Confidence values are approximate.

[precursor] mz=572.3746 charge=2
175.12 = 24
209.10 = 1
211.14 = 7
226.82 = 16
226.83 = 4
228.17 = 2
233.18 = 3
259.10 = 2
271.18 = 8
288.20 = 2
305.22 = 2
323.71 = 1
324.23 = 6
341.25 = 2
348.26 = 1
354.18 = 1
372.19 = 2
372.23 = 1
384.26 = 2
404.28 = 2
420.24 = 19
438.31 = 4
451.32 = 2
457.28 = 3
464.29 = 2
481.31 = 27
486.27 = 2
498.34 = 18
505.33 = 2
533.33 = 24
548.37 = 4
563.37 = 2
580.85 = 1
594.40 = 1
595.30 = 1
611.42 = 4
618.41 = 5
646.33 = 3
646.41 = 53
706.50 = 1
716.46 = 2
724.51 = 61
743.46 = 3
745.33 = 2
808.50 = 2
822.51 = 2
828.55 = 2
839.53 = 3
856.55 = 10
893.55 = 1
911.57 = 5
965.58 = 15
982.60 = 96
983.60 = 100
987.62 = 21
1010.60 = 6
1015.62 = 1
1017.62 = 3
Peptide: (tmtpro)-DLLPILR
Posterior probability: 0.60
Next best: (tmtpro)-DLLIPLR, 0.10; (tmtpro)-DLIIPIR, 0.10; another sequence or form, 0.20
Observed mass: 1142.735 Da
Marked peaks (best match):
- y6+, 724.51
- b3+, 646.41
- y4-NH3+, 481.31
- y1+, 175.12
- b2+, 533.33
- b1+, 420.24
- y4+, 498.34
- b5+, 856.55
- y2-NH3+, 271.18
- int. LP, 211.14
- int. LLP, 324.23
- a3+, 618.41
- y5+, 611.42
- b4+, 743.46
- y3-NH3+, 384.26
- a2+, 505.33
- a5+, 828.55
- precursor-H2O++, 563.37
- cleaved tag, 305.22
- y2+, 288.20
- y5-NH3+, 594.40

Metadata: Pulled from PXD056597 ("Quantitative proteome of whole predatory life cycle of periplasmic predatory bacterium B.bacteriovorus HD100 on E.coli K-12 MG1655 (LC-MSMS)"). The sample is from Bdellovibrio bacteriovorus HD100. Sample conditions: strain: HD100 and K-12 MG1655; material: cell pellet; genotype: wild type; medium: Ca/HEPES buffer. The digest was prepared with trypsin. Run on Orbitrap Fusion Lumos.